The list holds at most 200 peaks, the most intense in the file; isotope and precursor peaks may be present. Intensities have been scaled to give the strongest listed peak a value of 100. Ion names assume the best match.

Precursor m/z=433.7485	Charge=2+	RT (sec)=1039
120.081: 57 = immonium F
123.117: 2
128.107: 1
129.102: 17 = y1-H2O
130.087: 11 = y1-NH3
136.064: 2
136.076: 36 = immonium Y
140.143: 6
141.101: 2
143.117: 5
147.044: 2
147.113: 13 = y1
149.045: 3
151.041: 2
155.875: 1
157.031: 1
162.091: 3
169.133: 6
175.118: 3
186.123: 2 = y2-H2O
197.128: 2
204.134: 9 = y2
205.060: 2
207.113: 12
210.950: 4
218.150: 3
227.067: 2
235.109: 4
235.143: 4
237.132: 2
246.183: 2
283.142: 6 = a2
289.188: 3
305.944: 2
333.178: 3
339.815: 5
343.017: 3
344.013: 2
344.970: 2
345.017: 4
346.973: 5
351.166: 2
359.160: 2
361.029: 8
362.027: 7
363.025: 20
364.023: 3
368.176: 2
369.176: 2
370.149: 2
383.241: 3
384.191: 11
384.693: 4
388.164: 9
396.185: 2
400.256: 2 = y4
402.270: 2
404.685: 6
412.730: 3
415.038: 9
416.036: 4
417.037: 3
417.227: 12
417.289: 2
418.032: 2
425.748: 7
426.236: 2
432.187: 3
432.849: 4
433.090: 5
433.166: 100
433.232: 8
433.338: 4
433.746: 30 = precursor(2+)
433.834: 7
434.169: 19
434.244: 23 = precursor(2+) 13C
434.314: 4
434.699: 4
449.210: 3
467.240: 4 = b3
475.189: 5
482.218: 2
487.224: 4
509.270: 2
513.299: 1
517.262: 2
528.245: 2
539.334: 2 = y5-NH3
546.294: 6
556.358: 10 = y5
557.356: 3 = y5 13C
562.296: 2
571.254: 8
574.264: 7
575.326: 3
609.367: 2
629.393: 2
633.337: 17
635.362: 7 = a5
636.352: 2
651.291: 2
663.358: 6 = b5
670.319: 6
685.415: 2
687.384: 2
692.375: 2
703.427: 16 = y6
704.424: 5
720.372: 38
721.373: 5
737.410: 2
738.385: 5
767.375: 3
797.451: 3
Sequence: YFRPVGK [95%]
Mods: none; Calculated mass: 865.4810 Da; Precursor error: +1.6 ppm; Matched intensity: 32%; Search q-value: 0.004; Measured neutral mass: 865.482 Da; Order not shown by the fragments: P4-V5

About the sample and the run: Digestion: trypsin. Instrument = LTQ Orbitrap Elite; fragmentation = HCD.